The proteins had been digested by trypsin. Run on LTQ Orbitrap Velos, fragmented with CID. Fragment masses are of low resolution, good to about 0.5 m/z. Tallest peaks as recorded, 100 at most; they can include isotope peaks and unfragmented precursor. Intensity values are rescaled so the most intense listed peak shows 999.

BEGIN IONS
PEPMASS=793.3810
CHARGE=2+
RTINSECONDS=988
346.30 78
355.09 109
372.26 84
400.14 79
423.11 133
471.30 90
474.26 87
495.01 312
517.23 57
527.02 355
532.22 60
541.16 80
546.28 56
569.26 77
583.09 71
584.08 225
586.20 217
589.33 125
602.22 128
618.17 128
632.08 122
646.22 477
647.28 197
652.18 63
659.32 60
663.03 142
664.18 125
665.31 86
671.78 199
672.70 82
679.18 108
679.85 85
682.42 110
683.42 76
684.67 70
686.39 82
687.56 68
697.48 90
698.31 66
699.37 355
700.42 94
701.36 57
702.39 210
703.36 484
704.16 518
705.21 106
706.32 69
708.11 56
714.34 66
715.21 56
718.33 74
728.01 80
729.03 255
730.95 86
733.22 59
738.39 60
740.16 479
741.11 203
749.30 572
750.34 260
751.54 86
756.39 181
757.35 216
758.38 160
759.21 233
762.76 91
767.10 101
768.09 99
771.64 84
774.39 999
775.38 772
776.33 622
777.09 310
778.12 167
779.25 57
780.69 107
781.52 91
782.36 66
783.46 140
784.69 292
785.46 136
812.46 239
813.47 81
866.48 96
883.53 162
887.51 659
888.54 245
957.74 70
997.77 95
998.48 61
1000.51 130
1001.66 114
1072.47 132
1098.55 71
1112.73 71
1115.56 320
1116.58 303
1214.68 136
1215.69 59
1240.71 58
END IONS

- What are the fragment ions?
  y_3 = 346.30, b_3-NH3 = 355.09, b_3 = 372.26, b_4 = 471.30, y_4 = 474.26, b_5-NH3 = 569.26, b_5 = 586.20, y_5 = 589.33, b_6-NH3 = 682.42, b_6 = 699.37, b_6 isotope = 700.42, y_6 = 703.36, y_7-H2O = 756.39, y_7-NH3 = 757.35, y_7 = 774.39, parent-H2O++ = 784.69, b_7 = 812.46, b_7 isotope = 813.47, b_8-NH3 = 866.48, b_8 = 883.53, y_8 = 887.51, y_8 isotope = 888.54, y_9 = 1000.51, y_10-NH3 = 1098.55, y_10 = 1115.56, y_11 = 1214.68, y_11 isotope = 1215.69, b_11 = 1240.71

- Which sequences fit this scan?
  NEQVDIIANDQGNR
Estimated confidence: confident, 99%